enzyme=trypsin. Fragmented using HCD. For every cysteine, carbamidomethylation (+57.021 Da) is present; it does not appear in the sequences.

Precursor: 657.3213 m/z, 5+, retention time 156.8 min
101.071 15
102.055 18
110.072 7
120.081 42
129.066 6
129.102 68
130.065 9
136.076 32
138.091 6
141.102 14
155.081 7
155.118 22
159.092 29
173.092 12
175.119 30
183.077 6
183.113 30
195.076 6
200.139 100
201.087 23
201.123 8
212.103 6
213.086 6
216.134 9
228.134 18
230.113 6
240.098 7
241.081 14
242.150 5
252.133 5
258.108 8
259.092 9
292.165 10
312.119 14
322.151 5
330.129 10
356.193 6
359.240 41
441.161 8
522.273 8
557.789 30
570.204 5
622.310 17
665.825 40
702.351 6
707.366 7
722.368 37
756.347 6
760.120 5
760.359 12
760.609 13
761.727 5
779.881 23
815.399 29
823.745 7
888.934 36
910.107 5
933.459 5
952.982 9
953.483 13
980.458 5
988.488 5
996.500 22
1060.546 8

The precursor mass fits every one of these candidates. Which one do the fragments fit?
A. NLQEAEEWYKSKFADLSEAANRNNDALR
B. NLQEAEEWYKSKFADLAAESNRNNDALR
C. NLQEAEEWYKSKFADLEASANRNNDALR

A
Matched b and y fragment ions: 20 for A, 17 for B and 18 for C.

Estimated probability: 99%
Labelled peaks:
101.071: immonium Q
102.055: immonium E
120.081: immonium F
136.076: immonium Y
159.092: immonium W
173.092: int. EA-CO
175.119: y_1
183.077: int. EA-H2O
183.113: int. LS-H2O
200.139: a_2
201.087: int. EA
201.123: int. LS
216.134: int. KS
228.134: b_2
230.113: int. QE-CO
240.098: int. QE-H2O
241.081: int. EE-H2O
242.150: int. LQ
258.108: int. QE
259.092: int. EE
292.165: int. YK
312.119: int. EAE-H2O
330.129: int. EAE
356.193: b_3
359.240: y_3
522.273: y_9^2
557.789: y_10^2
622.310: y_11^2
665.825: y_12^2
702.351: y_6
707.366: y_19^3
722.368: y_13^2
761.727: y_20^3
779.881: y_14^2
815.399: y_15^2
823.745: y_21^3
888.934: y_16^2
933.459: y_24^3
952.982: y_17^2
953.483: y_17^2 isotope
996.500: y_18^2
1060.546: y_19^2